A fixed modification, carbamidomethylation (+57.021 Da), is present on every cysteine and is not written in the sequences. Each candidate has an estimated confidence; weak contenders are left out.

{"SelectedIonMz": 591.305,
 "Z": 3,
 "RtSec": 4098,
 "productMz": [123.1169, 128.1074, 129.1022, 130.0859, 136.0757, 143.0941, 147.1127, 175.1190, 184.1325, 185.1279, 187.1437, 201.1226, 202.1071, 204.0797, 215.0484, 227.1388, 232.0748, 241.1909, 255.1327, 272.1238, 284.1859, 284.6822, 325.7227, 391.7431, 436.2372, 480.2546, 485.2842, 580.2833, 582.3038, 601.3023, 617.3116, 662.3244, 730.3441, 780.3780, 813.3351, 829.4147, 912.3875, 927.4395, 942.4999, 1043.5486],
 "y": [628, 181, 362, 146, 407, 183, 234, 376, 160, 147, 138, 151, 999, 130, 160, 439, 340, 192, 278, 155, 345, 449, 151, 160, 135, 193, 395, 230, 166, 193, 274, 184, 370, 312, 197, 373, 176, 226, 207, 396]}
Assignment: ACLAEAITLVESTHTR [highly likely, 90%]
Mods: only the fixed ones | Elemental formula: C74H126N22O26S | Theoretical neutral mass: 1770.8934 Da | Species: Mus musculus | Precursor neutral mass: 1770.893 Da
Annotated peaks:
175.12 y1
204.08 a2
232.07 b2
272.12 internal-AEA
601.30 y5
730.34 y6
829.41 y7
942.50 y8
1043.55 y9

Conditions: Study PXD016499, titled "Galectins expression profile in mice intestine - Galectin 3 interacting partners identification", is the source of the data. Sample source (organism): Mus musculus. Sample details: strain: C57BL/6; material: jejunum enterocytes. The sample was digested using trypsin. The data were collected using HCD fragmentation.